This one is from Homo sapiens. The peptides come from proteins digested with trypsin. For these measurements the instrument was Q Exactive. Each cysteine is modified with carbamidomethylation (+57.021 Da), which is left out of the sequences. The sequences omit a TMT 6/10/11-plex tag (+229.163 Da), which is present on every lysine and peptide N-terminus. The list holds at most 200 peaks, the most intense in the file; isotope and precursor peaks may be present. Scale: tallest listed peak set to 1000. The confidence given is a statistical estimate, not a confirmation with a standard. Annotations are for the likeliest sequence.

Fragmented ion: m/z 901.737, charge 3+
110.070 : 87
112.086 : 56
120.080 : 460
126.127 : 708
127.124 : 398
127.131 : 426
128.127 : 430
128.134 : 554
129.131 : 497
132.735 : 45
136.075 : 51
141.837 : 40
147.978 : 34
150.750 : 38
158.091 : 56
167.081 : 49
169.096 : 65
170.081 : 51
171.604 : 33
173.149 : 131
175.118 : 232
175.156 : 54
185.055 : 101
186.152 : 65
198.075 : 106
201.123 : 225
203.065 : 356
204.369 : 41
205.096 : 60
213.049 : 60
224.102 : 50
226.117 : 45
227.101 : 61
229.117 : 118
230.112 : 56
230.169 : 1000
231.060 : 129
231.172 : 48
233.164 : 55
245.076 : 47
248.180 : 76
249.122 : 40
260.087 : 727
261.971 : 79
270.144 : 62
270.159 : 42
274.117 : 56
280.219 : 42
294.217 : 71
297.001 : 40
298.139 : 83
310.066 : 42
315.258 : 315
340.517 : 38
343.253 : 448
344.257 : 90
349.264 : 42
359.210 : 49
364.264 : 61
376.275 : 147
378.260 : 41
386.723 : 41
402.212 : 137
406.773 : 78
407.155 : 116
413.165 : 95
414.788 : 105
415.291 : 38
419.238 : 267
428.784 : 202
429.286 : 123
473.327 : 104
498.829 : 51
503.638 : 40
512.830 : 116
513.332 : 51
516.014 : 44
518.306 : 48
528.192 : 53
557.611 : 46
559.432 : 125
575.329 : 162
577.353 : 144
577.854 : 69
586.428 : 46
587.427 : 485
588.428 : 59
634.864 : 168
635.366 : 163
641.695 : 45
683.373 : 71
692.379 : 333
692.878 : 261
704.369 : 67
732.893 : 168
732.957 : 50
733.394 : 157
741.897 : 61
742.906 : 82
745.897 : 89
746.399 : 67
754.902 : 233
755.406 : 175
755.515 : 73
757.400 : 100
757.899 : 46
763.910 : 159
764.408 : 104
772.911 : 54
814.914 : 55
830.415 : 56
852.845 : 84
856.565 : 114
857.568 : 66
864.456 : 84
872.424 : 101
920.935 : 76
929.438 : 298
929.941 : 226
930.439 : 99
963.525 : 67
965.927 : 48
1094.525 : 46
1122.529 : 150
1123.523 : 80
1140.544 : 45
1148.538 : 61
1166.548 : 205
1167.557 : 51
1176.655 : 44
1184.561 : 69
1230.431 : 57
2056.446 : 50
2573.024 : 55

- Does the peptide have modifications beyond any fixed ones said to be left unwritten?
  Yes, as follows: phosphorylation on S19.

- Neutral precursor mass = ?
  2702.189 Da [(m/z − 1.00728) × 3].

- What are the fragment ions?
  120.080 = F immonium, 126.127 = reporter ion, 127.124 = reporter ion, 127.131 = reporter ion, 128.127 = reporter ion, 128.134 = reporter ion, 129.131 = reporter ion, 203.065 = y2-H3PO4, 230.169 = intact tag, 231.172 = intact tag iso1, 260.087 = y3-H3PO4, 270.144 = internal-PAT, 294.217 = b1²⁺, 298.139 = internal-PAE, 378.260 = b3²⁺, 407.155 = y4-H3PO4, 413.165 = internal-PAED, 428.784 = b4²⁺, 429.286 = b4²⁺ iso1, 512.830 = b6²⁺, 513.332 = b6²⁺ iso1, 528.192 = internal-PAEDD, 559.432 = a1, 577.353 = b7²⁺, 577.854 = b7²⁺ iso1, 587.427 = b1, 588.428 = b1 iso1, 634.864 = b8²⁺, 635.366 = b8²⁺ iso1, 683.373 = b9-H2O²⁺, 692.379 = b9²⁺, 692.878 = b9²⁺ iso1, 755.515 = b3, 856.565 = b4, 857.568 = b4 iso1, 929.438 = b13²⁺, 929.941 = b13²⁺ iso1, 930.439 = b13²⁺ iso2

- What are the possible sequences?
  KPATPAEDDEDDDIDLFGS[Phospho]D [0.99]

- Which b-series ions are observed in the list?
  b1, b3, b4, b6, b7, b8, b9 and b13.

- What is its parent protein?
  Elongation factor 1-delta (EEF1D, P29692), residues 144 to 163.